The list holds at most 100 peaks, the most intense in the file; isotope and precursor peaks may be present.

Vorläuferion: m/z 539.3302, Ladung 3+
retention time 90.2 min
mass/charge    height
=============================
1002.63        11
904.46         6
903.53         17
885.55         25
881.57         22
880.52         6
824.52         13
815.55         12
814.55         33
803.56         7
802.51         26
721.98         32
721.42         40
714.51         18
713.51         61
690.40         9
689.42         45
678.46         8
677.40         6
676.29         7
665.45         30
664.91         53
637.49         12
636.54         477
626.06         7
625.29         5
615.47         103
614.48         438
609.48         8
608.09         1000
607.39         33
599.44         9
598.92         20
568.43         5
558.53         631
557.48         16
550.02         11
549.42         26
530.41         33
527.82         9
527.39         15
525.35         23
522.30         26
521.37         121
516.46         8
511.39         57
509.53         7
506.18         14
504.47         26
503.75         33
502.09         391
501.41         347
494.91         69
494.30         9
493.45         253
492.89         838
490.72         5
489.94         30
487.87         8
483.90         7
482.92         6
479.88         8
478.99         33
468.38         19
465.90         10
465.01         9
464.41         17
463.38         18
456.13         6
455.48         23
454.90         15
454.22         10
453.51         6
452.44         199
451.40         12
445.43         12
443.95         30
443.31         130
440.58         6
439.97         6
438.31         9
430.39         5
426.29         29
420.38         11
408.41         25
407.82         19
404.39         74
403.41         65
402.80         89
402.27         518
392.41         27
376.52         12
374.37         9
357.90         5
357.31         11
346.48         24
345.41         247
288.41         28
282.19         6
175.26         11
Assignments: 402.27: y4, 501.41: y5 +V, 614.48: y6 +L, 713.51: y7 +V, 814.55: y8 +T, 392.41: b1 +[+304.2071]-S, 689.42: b4 +APE, 802.51: b5 +L, 452.44: b6 2+ +T, 502.09: b7 2+ +V, 558.53: b8 2+ +L, 608.09: b9 2+ +V, 636.54: b10 2+ +G, 664.91: b11 2+ +G, 721.42: b12 2+ +L, 885.55: b6-H2O, 443.31: b6-H2O 2+, 492.89: b7-H2O 2+, 549.42: b8-H2O 2+, 345.41: b4 2+ or y3, 615.47: y6 isotope, 690.40: b4 isotope, 714.51: y7 isotope, 803.56: b5 isotope, 815.55: y8 isotope
ID: [+304.2071]-SAPELTVLVGGLR (confidence 0.99)
Modified residues: a TMTpro tag on the N-terminus; Theoretical neutral mass: 1614.9629 Da; Backbone bonds with an ion: 10 of 12; Source protein: Catalase-peroxidase (katG, A0A291Q0V3); Measured neutral mass: 1614.969 Da; Residues the ladder does not order: A2-E4

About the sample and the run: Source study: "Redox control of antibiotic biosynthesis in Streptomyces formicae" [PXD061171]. The analysed material came from Streptomyces formicae. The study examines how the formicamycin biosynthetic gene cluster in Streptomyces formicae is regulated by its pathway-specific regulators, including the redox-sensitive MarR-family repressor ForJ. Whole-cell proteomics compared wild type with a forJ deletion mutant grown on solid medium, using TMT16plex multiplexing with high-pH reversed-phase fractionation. Conditions of this sample: material: whole-cell biomass; medium: SFM agar; time: 5 days growth. Enzyme used for proteolysis: trypsin. MS2 spectra: CID, acquired on Orbitrap Eclipse. Expect fragment mass errors of up to 0.5 m/z.